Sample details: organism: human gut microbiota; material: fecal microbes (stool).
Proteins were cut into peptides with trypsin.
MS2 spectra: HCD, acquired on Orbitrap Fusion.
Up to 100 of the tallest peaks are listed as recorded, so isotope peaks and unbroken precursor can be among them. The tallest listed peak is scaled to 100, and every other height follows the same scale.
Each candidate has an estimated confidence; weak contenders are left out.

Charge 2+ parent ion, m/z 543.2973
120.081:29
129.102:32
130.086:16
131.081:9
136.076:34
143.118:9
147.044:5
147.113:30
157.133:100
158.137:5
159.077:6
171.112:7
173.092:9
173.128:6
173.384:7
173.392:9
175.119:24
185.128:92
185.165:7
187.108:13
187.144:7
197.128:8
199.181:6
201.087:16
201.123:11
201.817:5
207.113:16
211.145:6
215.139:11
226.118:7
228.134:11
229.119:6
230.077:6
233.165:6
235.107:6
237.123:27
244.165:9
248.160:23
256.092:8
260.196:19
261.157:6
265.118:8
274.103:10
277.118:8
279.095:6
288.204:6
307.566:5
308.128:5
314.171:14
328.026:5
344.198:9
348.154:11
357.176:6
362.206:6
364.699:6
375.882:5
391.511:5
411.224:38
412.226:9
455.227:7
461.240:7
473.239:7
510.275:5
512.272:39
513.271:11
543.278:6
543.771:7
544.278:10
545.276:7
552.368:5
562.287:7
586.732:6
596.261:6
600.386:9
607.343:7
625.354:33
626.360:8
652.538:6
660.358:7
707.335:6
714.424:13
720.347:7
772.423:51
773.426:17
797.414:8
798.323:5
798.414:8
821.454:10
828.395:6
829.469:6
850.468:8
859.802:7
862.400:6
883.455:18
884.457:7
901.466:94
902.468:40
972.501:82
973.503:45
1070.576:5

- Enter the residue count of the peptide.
  It contains 9 residues.

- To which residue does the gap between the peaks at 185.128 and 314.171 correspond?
  The gap is 129.043, which matches glutamate (E), residue mass 129.043.

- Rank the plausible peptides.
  {"IAEFLTYTK": "99%"}

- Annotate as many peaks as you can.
  * 147.113 = y1
* 248.160 = y2
* 411.224 = y3
* 512.272 = y4
* 625.354 = y5
* 772.423 = y6
* 901.466 = y7
* 972.501 = y8
* 185.128 = b2
* 314.171 = b3
* 461.240 = b4
* 129.102 = y1-H2O
* 130.086 = y1-NH3
* 607.343 = y5-H2O
* 883.455 = y7-H2O
* 157.133 = a2
* 173.092 = int. AE-CO
* 187.144 = int. LT-CO
* 197.128 = int. LT-H2O
* 201.087 = int. AE
* 215.139 = int. LT
* 233.165 = int. FL-CO
* 237.123 = int. TY-CO
* 261.157 = int. FL
* 265.118 = int. TY
* 277.118 = int. EF
* 344.198 = int. FLT-H2O
* 348.154 = int. AEF
* 362.206 = int. FLT
* 120.081 = imm(F)
* 136.076 = imm(Y)
* 158.137 = a2 isotope
* 412.226 = y3 isotope
* 513.271 = y4 isotope
* 626.360 = y5 isotope
* 773.426 = y6 isotope
* 884.457 = y7-H2O isotope
* 902.468 = y7 isotope
* 973.503 = y8 isotope

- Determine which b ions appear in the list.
  b2, b3 and b4.

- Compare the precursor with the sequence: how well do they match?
  -0.4 ppm, based on a calculated m/z of 543.2975.

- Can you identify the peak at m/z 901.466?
  m/z 901.466 is labelled y7, which refers to the last 7 residues (EFLTYTK), charge 1+.